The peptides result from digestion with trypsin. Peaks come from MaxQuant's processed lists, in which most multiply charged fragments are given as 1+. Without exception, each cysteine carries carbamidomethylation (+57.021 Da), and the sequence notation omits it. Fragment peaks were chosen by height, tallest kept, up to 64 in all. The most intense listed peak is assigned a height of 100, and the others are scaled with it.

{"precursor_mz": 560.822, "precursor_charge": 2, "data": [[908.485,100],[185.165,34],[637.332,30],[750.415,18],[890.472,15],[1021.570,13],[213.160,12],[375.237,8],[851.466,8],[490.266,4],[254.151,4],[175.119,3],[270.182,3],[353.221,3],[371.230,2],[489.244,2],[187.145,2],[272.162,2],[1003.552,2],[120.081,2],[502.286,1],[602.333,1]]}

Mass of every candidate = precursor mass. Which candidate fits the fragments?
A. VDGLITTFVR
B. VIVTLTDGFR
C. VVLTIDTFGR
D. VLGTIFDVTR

Candidate D.

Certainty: 99%
Assignments: 120.081 [imm F] | 175.119 [y1] | 185.165 [a2] | 213.160 [b2] | 254.151 [internal-LGT-H2O] | 270.182 [b3] | 272.162 [internal-LGT] | 353.221 [b4-H2O] | 371.230 [b4] | 375.237 [y3] | 490.266 [y4] | 502.286 [y9-H2O++] | 637.332 [y5] | 750.415 [y6] | 851.466 [y7] | 890.472 [y8-H2O] | 908.485 [y8] | 1003.552 [y9-H2O] | 1021.570 [y9]